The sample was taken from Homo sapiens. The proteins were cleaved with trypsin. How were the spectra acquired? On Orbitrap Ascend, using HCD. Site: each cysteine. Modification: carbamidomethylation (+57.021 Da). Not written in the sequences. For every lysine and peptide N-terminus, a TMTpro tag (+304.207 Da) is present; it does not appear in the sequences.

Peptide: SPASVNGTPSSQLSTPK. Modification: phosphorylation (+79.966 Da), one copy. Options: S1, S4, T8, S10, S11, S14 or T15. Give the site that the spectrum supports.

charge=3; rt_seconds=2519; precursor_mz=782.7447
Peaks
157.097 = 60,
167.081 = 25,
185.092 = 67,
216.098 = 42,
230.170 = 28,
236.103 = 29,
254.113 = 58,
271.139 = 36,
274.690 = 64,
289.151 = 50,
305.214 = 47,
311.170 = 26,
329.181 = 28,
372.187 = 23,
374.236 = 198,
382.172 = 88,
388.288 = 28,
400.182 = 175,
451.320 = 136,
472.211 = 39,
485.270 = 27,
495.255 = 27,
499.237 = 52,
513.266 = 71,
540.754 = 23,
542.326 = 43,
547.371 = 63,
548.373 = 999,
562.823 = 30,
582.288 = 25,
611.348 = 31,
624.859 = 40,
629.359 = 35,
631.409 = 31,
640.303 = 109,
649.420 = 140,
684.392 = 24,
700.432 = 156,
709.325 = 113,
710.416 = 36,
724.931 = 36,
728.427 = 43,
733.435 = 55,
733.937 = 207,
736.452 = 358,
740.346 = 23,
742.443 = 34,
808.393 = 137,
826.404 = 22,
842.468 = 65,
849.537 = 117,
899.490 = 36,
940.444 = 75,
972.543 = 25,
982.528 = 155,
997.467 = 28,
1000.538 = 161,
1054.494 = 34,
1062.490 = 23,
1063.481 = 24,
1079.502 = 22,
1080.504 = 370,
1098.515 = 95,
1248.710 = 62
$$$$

Checked against b(1) at 472.211 and b(3) at 640.303: S1 fits, no fit for S4. Ion evidence (b(1) at 472.211, b(3) at 640.303 and b(6) at 940.444) fits S1, not T8. Judged by b(3) at 640.303, b(6) at 940.444 and b(8) at 1098.515, the fit is to S1 and not to S10. The site of modification is S1; the peptide is S[+79.9663]PASVNGTPSSQLSTPK.

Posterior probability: 99%
Marked peaks: 157.10 (internal PS-CO); 167.08 (internal PS-H2O); 185.09 (internal PS); 216.10 (internal SQ); 271.14 (internal VNG); 274.69 (y(2)^2); 305.21 (tag ion); 311.17 (internal SQL-H2O); 329.18 (internal SQL); 372.19 (internal ASVN); 400.18 (internal PSSQ); 451.32 (y(1)); 472.21 (b(1)); 513.27 (internal PSSQL); 542.33 (b(3)-H3PO4); 548.37 (y(2)); 624.86 (y(9)^2); 629.36 (b(4)-H3PO4); 631.41 (y(3)-H2O); 640.30 (b(3)); 649.42 (y(3)); 709.33 (b(4)-H2O); 728.43 (b(5)-H3PO4); 736.45 (y(4)); 808.39 (b(5)-H2O); 826.40 (b(5)); 842.47 (b(6)-H3PO4); 849.54 (y(5)); 899.49 (b(7)-H3PO4); 940.44 (b(6)); 997.47 (b(7)); 1000.54 (b(8)-H3PO4); 1080.50 (b(8)-H2O); 1098.52 (b(8)); 1248.71 (y(9))